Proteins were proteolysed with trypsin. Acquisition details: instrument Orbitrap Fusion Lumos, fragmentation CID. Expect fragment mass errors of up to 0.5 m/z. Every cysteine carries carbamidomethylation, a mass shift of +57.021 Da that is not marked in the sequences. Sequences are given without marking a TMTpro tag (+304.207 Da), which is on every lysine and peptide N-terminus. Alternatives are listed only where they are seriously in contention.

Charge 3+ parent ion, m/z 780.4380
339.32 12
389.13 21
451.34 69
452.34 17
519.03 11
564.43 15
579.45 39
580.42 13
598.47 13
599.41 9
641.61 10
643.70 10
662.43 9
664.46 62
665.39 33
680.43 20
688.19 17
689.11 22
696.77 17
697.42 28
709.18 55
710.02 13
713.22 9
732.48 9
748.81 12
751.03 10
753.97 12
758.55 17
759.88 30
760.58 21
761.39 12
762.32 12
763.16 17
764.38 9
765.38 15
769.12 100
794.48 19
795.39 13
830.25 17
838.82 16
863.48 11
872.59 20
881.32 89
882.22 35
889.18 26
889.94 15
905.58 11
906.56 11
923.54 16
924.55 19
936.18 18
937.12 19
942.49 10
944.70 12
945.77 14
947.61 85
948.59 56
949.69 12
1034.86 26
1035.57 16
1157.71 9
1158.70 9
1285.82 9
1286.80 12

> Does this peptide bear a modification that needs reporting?
None.

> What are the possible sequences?
1) VFLPGEPLQMENTQK (firm)

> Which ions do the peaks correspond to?
b13^2 (881.32); b6 (947.61); y1 (451.34); b3 (664.46); b6 isotope (948.59); b10^2 (709.18); y2 or b8^2 (579.45); b3 isotope (665.39); y3 (680.43); y4 (794.48); b14-18^2 (936.18); y1 isotope (452.34); y5 (923.54); b9^2 (643.70); y3-18 (662.43); b9 (1285.82); b8 (1157.71)

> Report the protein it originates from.
A-kinase anchor protein 13 (Akap13, F1M3G7), residues 1264 to 1278.

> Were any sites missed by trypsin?
None were missed.

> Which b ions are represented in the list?
b3, b6, b8, b9, b10 and b13.